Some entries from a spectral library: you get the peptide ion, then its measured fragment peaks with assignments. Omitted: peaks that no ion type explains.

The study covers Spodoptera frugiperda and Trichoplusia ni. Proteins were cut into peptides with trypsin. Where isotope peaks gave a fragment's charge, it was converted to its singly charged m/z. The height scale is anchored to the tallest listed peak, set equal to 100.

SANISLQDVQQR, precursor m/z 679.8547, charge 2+
131.082	18	a2
158.093	5	y1-NH3
159.077	26	b2
173.129	4	internal IS-CO
175.119	23	y1
183.113	6	internal IS-H2O
186.087	5	internal AN
200.140	25	internal NI-CO
201.123	7	internal IS
228.134	9	internal NI
242.151	3	internal LQ
244.094	3	internal QD
245.125	4	a3
273.120	43	b3
286.152	5	y2-NH3
297.155	5	internal NIS-H2O
303.178	8	y2
315.166	3	internal NIS
358.209	8	a4
369.176	3	b4-NH3
386.203	5	b4
414.209	3	y3-NH3
431.237	11	y3
444.208	3	internal SLQD
455.226	4	b5-H2O
456.209	5	b5-NH3
473.238	3	b5
530.306	30	y4
645.332	20	y5
756.365	9	y6-NH3
773.391	36	y6
886.474	34	y7
955.496	3	y8-H2O
956.480	7	y8-NH3
973.507	100	y8
1086.591	14	y9
1200.632	4	y10
Match confidence: 99%

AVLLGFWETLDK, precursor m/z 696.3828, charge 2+
120.081	30	imm(F)
129.102	18	y1-H2O
130.086	10	y1-NH3
143.118	73	a2
147.113	19	y1
159.092	21	imm(W)
171.113	100	b2
185.165	5	internal VL-CO
187.144	4	internal TL-CO
197.128	4	internal TL-H2O
199.180	31	internal LL-CO
201.123	9	internal LD-CO
213.159	4	internal VL
215.139	5	internal TL
227.175	14	internal LL
229.118	4	internal LD
262.140	21	y2
284.197	65	b3
312.155	4	internal TLD-H2O
316.129	11	internal WE
330.166	3	internal TLD
334.155	4	internal FW
375.225	11	y3
391.176	6	internal GFW
399.166	5	internal WET-H2O
417.178	8	internal WET
476.272	32	y4
520.222	3	internal GFWE
587.302	6	y5-H2O
605.314	14	y5
791.391	24	y6
938.461	10	y7
995.483	61	y8
1108.571	26	y9
1221.649	10	y10
Match confidence: 99%